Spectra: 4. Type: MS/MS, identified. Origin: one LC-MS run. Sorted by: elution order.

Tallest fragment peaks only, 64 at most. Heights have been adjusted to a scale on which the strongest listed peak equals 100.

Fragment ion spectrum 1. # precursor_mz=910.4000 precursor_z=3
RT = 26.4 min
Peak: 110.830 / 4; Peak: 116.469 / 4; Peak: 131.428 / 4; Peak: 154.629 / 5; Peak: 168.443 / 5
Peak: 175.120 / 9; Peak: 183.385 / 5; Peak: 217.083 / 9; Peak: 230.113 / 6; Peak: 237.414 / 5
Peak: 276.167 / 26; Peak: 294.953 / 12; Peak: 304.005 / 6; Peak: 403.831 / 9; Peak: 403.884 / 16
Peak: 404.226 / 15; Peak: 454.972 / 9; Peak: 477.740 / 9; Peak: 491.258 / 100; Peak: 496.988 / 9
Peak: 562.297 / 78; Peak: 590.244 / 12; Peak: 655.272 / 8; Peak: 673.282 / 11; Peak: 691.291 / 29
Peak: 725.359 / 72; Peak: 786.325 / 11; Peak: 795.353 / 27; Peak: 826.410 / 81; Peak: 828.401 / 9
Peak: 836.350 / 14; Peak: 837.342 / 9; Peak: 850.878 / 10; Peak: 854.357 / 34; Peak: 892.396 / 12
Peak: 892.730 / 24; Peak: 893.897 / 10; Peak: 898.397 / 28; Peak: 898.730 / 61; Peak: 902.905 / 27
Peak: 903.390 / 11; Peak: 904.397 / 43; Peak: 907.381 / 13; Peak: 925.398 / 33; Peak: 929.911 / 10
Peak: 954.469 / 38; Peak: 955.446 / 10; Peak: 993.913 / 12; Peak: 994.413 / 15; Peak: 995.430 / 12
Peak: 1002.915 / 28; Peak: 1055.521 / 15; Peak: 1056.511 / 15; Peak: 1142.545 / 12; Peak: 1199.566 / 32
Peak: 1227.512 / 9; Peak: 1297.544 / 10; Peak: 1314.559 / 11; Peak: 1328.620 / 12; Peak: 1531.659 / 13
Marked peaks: 175.120 [y1+ +R] | 276.167 [y2+ +T] | 404.226 [y3+ +Q] | 491.258 [y4+ +S] | 562.297 [y5+ +A] | 725.359 [y6+ +Y] | 826.410 [y7+ +T] | 954.469 [y8+ +Q] | 477.740 [y8++] | 1055.521 [y9+ +T] | 1142.545 [y10+ +S] | 1199.566 [y11+ +G] | 1328.620 [y12+ +E] | 795.353 [y15++ +SSS] | 902.905 [y17++ +SQ] | 217.083 [b2+ +SE] | 590.244 [b6+] | 691.291 [b7+ +T] | 854.357 [b8+ +Y] | 925.398 [b9+ +A] | 1227.512 [b12+ +SQS] | 1314.559 [b13+ +S] | 850.878 [y16-NH3++] | 893.897 [y17-H2O++] | 929.911 [y18-NH3++] | 673.282 [b7-H2O+] | 836.350 [b8-H2O+] | 837.342 [b8-NH3+] | 907.381 [b9-H2O+] | 994.413 [b10-H2O+] | 904.397 [precursor-H2O+++] | 230.113 [int. TQ]
Putative peptide: SEGSTQTYASQSSSEGSTQTYASQTR - 0.99
Elemental formula: C108H169N33O50
Organism: Homo sapiens
Order not fixed by the main ion series: S1-E2, G3-Q6, S10-Q11

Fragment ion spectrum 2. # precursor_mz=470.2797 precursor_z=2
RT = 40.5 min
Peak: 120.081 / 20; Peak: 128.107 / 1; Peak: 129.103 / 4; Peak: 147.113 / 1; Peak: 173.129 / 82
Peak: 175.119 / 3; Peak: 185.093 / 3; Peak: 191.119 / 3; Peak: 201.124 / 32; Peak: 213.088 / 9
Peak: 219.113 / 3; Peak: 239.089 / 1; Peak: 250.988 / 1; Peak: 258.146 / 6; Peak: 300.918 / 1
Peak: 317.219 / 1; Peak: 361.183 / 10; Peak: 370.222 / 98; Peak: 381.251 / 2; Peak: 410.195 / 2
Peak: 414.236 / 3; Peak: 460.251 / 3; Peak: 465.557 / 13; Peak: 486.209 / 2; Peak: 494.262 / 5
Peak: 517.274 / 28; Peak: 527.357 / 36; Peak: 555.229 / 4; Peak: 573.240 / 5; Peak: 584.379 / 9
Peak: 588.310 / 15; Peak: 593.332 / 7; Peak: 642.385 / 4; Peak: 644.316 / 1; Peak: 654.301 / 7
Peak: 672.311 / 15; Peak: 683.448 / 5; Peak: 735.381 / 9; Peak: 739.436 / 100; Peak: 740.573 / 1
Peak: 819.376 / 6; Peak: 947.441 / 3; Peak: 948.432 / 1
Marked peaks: 147.113 [y1+ +K] | 317.219 [y3+ +AV] | 527.357 [y5+ +PL] | 642.385 [y6+ +D] | 739.436 [y7+ +P] | 370.222 [y7++] | 201.124 [b2+ +TV] | 129.103 [y1-H2O+] | 173.129 [a2+] | 185.093 [int. PD-CO] | 213.088 [int. PD] | 381.251 [int. PLAV] | 494.262 [int. PDPLA] | 593.332 [int. PDPLAV]
Putative peptide: TVPDPLAVK - 0.99
Elemental formula: C43H74N10O13
Organism: Homo sapiens
Order not fixed by the main ion series: T1-V2, P5-L6, A7-V8

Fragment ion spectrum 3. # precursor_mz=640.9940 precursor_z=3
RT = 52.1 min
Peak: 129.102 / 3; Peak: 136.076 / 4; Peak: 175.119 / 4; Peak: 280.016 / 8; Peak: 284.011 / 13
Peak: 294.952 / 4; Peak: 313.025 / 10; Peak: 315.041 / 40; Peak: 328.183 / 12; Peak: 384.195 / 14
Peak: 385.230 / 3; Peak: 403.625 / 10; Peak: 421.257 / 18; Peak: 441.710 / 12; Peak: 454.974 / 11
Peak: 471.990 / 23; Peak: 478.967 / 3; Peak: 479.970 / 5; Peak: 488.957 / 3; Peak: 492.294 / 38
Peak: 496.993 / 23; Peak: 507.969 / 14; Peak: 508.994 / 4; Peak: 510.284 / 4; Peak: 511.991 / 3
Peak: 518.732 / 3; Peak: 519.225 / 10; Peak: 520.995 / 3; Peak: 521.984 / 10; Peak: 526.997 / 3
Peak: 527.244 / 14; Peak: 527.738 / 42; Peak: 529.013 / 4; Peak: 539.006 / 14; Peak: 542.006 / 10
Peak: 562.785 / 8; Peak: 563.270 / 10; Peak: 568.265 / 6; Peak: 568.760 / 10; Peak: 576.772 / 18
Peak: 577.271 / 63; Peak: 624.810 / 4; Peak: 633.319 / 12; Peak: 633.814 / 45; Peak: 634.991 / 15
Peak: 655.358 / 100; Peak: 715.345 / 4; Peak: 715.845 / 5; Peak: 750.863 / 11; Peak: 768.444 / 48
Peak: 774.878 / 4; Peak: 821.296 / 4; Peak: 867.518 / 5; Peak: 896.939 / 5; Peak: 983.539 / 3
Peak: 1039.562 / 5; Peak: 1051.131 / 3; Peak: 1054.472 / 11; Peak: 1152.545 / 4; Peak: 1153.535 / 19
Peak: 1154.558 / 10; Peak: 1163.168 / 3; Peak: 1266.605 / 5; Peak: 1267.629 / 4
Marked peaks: 175.119 [y1+ +R] | 421.257 [y3+ +FV] | 492.294 [y4+ +A] | 655.358 [y5+ +Y] | 328.183 [y5++] | 768.444 [y6+ +I] | 867.518 [y7+ +V] | 1039.562 [y9+ +GD] | 774.878 [y13++] | 896.939 [y15++ +PF] | 510.284 [b4+] | 384.195 [b6++ +QE] | 441.710 [b7++ +N[Deamidated]] | 1054.472 [b9+ +GD] | 527.738 [b9++] | 1153.535 [b10+ +V] | 577.271 [b10++] | 1266.605 [b11+ +I] | 633.814 [b11++] | 715.345 [b12++ +Y] | 750.863 [b13++ +A] | 633.319 [y11-H2O++] | 518.732 [b9-H2O++] | 519.225 [b9-NH3++] | 568.265 [b10-H2O++] | 568.760 [b10-NH3++] | 624.810 [b11-H2O++] | 634.991 [precursor-H2O+++] | 136.076 [Imm-Y] | 715.845 [b12++ isotope]
Putative peptide: KPFHQEN[Deamidated]GDVIYAFVR - 0.98
Elemental formula: C89H129N23O25
Organism: Homo sapiens
Order not fixed by the main ion series: P2-F3, Q5-E6, G8-D9, F14-V15

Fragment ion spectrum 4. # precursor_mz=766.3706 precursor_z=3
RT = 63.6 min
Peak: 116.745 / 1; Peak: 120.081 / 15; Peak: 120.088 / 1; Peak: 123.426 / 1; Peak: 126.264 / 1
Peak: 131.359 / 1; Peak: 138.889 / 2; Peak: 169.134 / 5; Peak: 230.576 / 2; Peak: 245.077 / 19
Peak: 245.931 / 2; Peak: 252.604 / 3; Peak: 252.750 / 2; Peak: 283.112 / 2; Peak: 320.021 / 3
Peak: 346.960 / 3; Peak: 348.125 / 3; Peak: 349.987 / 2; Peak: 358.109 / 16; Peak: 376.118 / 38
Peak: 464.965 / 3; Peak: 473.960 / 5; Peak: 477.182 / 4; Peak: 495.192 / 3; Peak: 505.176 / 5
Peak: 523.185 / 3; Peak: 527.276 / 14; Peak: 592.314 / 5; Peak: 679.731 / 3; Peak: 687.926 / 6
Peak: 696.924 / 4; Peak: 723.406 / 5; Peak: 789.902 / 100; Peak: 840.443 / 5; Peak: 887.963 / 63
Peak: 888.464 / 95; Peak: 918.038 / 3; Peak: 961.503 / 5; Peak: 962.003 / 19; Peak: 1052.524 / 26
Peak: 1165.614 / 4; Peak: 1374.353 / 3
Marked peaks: 840.443 [y6+] | 1052.524 [y8+ +PD] | 1165.614 [y9+ +I] | 789.902 [y13++] | 887.963 [y15++ +PV] | 961.503 [y16++ +F] | 245.077 [b2+ +ED] | 376.118 [b3+ +M] | 523.185 [b4+ +F] | 358.109 [b3-H2O+] | 505.176 [b4-H2O+] | 348.125 [a3+] | 495.192 [a4+] | 120.081 [Imm-F] | 888.464 [y15++ isotope]
Putative peptide: EDMFPVPTSQIPDVHFFYK - 0.90
Elemental formula: C109H153N23O30S
Organism: Homo sapiens
Order not fixed by the main ion series: E1-D2, P5-V6, P7-Q10, P12-D13, V14-K19

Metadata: Organism of origin: Homo sapiens. Proteolytic enzyme: trypsin. Peptide fragmentation: HCD.